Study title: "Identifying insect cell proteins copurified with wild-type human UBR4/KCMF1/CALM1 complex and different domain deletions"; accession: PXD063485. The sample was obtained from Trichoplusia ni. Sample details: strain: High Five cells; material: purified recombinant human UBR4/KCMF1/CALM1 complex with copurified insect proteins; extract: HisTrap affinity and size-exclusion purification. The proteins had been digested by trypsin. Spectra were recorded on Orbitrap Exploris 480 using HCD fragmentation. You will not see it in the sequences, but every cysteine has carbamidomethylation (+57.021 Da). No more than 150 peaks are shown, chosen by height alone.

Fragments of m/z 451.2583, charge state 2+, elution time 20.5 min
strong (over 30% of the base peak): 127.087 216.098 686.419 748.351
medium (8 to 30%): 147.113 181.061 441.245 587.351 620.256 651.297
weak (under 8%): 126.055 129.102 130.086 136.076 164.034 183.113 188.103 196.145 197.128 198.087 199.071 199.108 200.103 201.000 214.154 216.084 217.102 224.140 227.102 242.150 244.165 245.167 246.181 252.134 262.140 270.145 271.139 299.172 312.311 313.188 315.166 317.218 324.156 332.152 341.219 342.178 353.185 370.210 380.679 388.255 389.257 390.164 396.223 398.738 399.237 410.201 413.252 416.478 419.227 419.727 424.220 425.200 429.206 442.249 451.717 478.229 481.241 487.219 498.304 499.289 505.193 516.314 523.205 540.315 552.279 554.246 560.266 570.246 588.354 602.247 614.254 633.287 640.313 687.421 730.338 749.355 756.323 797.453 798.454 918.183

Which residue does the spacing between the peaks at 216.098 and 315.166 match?
Spacing 99.068 -> valine (V), residue mass 99.068.

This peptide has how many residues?
Peptide length = 9 residues.

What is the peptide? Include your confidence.
SQVAQAAVK
Match probability: 0.99

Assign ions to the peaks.
y1-H2O = 129.102 | y1-NH3 = 130.086 | y1 = 147.113 | a2 = 188.103 | b2-H2O = 198.087 | b2-NH3 = 199.071 | b2 = 216.098 | b2 iso1 = 217.102 | AAV internal = 242.150 | y2 = 246.181 | AQA internal = 271.139 | QVA internal = 299.172 | b3 = 315.166 | y3 = 317.218 | AQAA internal = 342.178 | VAQA internal = 370.210 | y4 = 388.255 | y4 iso1 = 389.257 | y5-NH3 = 499.289 | y5 = 516.314 | y6 = 587.351 | y6 iso1 = 588.354 | y7 = 686.419 | y7 iso1 = 687.421 | y8-NH3 = 797.453 | y8-NH3 iso1 = 798.454